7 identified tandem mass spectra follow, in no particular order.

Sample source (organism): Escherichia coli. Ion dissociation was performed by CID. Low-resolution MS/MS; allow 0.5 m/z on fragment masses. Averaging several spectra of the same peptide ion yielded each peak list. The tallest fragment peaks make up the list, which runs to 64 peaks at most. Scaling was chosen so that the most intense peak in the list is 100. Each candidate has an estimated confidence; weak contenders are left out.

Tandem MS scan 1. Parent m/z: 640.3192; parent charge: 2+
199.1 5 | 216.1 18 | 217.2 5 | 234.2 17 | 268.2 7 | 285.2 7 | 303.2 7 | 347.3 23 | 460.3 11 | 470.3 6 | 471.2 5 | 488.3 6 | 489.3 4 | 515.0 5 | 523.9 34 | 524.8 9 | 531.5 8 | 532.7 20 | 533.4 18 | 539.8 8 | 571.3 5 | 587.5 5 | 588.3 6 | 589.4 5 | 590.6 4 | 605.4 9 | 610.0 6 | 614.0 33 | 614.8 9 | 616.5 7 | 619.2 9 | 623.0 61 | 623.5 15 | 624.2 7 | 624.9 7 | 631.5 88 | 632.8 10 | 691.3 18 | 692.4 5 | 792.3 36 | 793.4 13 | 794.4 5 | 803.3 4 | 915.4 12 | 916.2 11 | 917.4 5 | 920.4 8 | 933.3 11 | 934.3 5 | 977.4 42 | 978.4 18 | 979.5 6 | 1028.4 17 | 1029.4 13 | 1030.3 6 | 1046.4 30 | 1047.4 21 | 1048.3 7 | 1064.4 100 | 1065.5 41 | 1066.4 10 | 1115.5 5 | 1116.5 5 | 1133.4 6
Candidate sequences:
  SQSGQTC[+57.0215]ALLSK (prob. 99%)
PTMs: carbamidomethylation on C7; Chemical formula: C51H90N16O20S; Bond coverage: 9 of 11
Peak annotations: 234.2 = y2 | 347.3 = y3 | 460.3 = y4 | 691.3 = y6 | 792.3 = y7 | 920.4 = y8 | 977.4 = y9 | 1064.4 = y10 | 532.7 = y10++ | 216.1 = b2 | 303.2 = b3 | 488.3 = b5 | 933.3 = b9 | 1046.4 = b10 | 1133.4 = b11 | 199.1 = b2-NH3 | 285.2 = b3-H2O | 470.3 = b5-H2O | 571.3 = b6-H2O | 803.3 = b8-NH3 | 915.4 = b9-H2O | 1028.4 = b10-H2O | 1115.5 = b11-H2O | 631.5 = precursor-H2O++ | 692.4 = y6 isotope | 793.4 = y7 isotope | 934.3 = b9 isotope | 978.4 = y9 isotope | 1047.4 = b10 isotope | 1065.5 = y10 isotope

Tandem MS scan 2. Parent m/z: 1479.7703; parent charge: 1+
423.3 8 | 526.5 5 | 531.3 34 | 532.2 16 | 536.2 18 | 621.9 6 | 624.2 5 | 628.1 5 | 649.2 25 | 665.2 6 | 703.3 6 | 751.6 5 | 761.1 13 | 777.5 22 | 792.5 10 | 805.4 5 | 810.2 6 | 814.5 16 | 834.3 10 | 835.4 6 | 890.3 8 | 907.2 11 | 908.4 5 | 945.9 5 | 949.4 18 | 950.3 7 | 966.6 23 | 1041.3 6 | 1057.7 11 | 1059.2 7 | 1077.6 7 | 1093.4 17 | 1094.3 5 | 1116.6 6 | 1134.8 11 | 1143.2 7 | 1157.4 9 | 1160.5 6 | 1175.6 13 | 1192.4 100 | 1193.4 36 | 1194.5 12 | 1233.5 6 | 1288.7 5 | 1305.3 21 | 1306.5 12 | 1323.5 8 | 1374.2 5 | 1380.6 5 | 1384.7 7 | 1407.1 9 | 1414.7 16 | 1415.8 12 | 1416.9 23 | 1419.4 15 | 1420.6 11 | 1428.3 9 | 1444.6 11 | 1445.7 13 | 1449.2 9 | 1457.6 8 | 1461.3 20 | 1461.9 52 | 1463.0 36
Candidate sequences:
  VWHILQGDQDLR (prob. 99%)
PTMs: none; Chemical formula: C66H102N20O19; Bond coverage: 7 of 11
Peak annotations: 531.3 = y4 | 1380.6 = y11 | 536.2 = b4 | 649.2 = b5 | 777.5 = b6 | 834.3 = b7 | 949.4 = b8 | 1192.4 = b10 | 1461.9 = precursor-H2O | 835.4 = b7 isotope | 950.3 = b8 isotope | 1193.4 = b10 isotope

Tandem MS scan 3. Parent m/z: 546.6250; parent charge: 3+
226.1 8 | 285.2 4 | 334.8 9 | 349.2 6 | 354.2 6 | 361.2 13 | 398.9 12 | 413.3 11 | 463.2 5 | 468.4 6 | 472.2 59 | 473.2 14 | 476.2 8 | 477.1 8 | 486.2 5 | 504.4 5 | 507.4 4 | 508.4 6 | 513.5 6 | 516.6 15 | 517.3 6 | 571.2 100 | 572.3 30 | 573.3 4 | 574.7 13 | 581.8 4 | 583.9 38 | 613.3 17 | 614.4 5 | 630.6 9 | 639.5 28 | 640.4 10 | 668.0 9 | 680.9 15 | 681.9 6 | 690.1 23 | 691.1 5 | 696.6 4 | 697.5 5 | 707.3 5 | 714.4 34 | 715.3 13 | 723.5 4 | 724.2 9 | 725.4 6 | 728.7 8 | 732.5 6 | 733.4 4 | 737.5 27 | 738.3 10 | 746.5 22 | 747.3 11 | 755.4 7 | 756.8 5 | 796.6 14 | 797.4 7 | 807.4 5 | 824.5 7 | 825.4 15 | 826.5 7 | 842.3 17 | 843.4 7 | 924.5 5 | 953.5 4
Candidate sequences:
  SRIDVPQQTHDTLK (prob. 99%)
PTMs: none; Chemical formula: C69H116N22O24; Bond coverage: 10 of 13
Peak annotations: 361.2 = y3 | 476.2 = y4 | 613.3 = y5 | 714.4 = y6 | 842.3 = y7 | 583.9 = y10++ | 472.2 = b4 | 571.2 = b5 | 334.8 = b6++ | 398.9 = b7++ | 924.5 = b8 | 581.8 = b10++ | 639.5 = b11++ | 690.1 = b12++ | 746.5 = b13++ | 825.4 = y7-NH3 | 226.1 = b2-H2O | 680.9 = b12-H2O++ | 737.5 = b13-H2O++ | 473.2 = b4 isotope | 572.3 = b5 isotope | 614.4 = y5 isotope | 715.3 = y6 isotope | 826.5 = y7-NH3 isotope | 843.4 = y7 isotope

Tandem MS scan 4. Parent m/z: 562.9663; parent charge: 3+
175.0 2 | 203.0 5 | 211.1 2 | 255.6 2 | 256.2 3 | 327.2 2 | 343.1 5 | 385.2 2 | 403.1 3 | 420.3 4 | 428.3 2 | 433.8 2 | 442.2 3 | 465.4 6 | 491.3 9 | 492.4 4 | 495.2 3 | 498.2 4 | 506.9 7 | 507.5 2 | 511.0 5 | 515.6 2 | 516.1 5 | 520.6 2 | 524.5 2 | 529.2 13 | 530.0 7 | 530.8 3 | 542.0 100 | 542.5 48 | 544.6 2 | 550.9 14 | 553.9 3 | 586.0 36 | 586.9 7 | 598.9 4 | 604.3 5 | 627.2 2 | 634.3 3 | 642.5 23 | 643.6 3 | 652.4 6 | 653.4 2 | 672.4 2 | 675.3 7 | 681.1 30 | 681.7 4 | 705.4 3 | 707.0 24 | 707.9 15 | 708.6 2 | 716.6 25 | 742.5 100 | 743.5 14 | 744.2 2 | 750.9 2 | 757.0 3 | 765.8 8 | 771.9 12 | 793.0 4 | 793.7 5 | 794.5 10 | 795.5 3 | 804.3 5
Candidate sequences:
  VGVAGGENKAEAIAAAMK (prob. 99%)
PTMs: none; Chemical formula: C71H123N21O24S; Bond coverage: 9 of 17
Peak annotations: 420.3 = y4 | 491.3 = y5 | 604.3 = y6 | 675.3 = y7 | 804.3 = y8 | 652.4 = y13++ | 681.1 = y14++ | 716.6 = y15++ | 794.5 = y17++ | 256.2 = b3 | 327.2 = b4 | 542.0 = b12++ | 492.4 = y5 isotope

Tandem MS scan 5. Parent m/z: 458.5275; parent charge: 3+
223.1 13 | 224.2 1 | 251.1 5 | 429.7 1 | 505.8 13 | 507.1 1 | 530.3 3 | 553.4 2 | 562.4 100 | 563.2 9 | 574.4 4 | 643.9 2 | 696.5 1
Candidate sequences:
  SYIDDEYM[+15.9949]GHK (prob. 90%)
PTMs: oxidation on M8; Chemical formula: C59H84N14O22S; Bond coverage: 3 of 10
Peak annotations: 505.8 = y8++ | 562.4 = y9++ | 643.9 = y10++ | 251.1 = b2 | 553.4 = y9-H2O++ | 223.1 = a2

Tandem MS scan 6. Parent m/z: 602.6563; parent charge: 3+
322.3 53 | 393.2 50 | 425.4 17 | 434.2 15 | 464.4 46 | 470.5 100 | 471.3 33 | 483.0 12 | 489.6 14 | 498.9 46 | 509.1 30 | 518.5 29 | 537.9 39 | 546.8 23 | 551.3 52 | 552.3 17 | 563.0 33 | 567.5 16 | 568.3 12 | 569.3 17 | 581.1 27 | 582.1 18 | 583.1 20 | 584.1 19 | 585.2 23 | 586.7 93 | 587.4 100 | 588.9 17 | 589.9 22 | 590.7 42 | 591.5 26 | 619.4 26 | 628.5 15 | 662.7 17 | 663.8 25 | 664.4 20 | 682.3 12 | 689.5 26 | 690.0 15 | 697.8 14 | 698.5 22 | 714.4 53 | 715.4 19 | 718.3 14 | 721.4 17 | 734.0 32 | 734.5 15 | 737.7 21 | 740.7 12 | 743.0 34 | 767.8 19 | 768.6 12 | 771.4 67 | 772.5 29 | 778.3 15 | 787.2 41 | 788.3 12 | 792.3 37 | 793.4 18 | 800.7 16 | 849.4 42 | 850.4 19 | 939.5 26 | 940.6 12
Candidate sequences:
  [+42.0106]-TQVVVLGAGPAGYSAAFR (prob. 99%)
PTMs: acetylation on the N-terminus; Chemical formula: C82H128N22O24; Bond coverage: 11 of 17
Peak annotations: 322.3 = y2 | 393.2 = y3 | 464.4 = y4 | 551.3 = y5 | 714.4 = y6 | 771.4 = y7 | 939.5 = y9 | 470.5 = y9++ | 498.9 = y10++ | 563.0 = y12++ | 569.3 = b5 | 434.2 = b9++ | 483.0 = b10++ | 518.5 = b11++ | 546.8 = b12++ | 628.5 = b13++ | 743.0 = b16++ | 664.4 = b6-H2O | 425.4 = b9-H2O++ | 537.9 = b12-H2O++ | 734.0 = b16-H2O++ | 619.4 = y13++ or b13-H2O++ | 715.4 = y6 isotope | 772.5 = y7 isotope | 940.6 = y9 isotope

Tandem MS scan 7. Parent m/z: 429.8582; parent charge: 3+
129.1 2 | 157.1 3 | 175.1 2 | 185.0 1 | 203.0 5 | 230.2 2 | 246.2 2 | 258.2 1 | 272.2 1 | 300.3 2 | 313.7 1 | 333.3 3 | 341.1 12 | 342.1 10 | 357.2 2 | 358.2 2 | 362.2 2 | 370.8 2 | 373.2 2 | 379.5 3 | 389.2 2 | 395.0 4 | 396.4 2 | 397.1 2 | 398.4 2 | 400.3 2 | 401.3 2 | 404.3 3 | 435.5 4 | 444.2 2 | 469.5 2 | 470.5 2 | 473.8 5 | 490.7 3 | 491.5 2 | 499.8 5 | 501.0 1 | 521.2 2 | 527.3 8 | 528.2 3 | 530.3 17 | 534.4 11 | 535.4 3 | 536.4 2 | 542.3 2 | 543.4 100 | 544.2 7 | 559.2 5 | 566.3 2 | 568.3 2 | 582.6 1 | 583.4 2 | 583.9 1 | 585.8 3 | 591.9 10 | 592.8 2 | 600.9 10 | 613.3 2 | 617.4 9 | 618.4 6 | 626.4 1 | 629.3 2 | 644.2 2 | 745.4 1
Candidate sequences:
  SDSEENVGHWK (prob. 99%)
PTMs: none; Chemical formula: C54H78N16O21; Bond coverage: 7 of 10
Peak annotations: 333.3 = y2 | 527.3 = y4 | 370.8 = y6++ | 435.5 = y7++ | 499.8 = y8++ | 543.4 = y9++ | 600.9 = y10++ | 203.0 = b2 | 129.1 = y1-H2O | 534.4 = y9-H2O++ | 591.9 = y10-H2O++ | 530.3 = b5-H2O | 528.2 = y4 isotope